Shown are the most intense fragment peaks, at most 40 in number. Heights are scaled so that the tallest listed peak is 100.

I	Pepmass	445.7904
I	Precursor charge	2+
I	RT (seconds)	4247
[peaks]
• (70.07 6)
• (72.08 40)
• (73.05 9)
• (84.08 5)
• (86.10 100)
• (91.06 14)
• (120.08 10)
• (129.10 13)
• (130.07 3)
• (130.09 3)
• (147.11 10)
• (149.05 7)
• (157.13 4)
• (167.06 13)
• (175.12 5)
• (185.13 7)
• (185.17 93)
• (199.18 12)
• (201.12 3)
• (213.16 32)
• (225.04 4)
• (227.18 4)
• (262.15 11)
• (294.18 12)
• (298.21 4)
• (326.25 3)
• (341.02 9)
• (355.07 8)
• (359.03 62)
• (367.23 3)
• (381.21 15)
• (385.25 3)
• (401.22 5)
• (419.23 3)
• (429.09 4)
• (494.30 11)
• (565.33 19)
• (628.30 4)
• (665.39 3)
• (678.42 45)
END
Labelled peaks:
y_1 +K: 147.11
y_2 +F: 294.18
y_3 +S: 381.21
y_4 +L: 494.30
y_5 +A: 565.33
y_6 +L: 678.42
b_2 +VI: 213.16
b_3 +L: 326.25
y_1-H2O: 129.10
y_1-NH3: 130.09
a_2: 185.17
internal LA-CO: 157.13
internal LA: 185.13
internal IL-CO: 199.18
internal LS: 201.12
internal IL: 227.18
internal ILA: 298.21
internal LALS: 385.25
internal ALSF: 419.23
immonium V: 72.08
immonium K-NH3: 84.08
immonium L/I: 86.10
immonium F: 120.08
Sequence: VILALSFK (prob. 0.99)
Error: +2.9 ppm | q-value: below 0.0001 | Observed mass: 889.566 Da | Stretches of unproven order: V1-I2

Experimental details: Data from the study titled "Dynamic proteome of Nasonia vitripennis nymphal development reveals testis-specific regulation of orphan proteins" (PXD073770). Taxon: Nasonia vitripennis. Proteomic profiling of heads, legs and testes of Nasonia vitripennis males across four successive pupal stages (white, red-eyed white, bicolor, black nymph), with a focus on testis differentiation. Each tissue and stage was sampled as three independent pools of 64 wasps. Enzyme used for proteolysis: trypsin. Mass spectrometer: Q Exactive HF.